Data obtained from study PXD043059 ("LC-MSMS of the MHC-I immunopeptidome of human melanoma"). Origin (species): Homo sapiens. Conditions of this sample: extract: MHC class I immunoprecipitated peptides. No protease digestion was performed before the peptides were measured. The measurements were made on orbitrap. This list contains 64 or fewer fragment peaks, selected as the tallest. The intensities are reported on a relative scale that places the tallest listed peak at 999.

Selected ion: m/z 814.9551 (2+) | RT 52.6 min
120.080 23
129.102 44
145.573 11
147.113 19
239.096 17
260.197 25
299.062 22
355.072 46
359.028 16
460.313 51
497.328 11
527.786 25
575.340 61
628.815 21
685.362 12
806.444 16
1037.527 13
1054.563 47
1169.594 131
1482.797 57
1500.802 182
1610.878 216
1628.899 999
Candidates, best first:
1. RIARELAEDDSILK (90%)
Modified residues: none
Molecular formula: C69H121N21O24
Calculated mass: 1627.8893 Da
Share of listed intensity explained: 74%
From protein: ATP synthase F(0) complex subunit e, mitochondrial (ATP5ME, P56385)
Residues: 56-69
Species: Homo sapiens
Peak assignments: 147.113: y(1); 260.197: y(2); 460.313: y(4); 575.340: y(5); 497.328: b(4); 1054.563: b(9); 527.786: b(9)^2; 1169.594: b(10); 628.815: b(11)^2; 685.362: b(12)^2; 1482.797: b(13); 129.102: y(1)-H2O; 806.444: p-NH3^2; 1628.899: p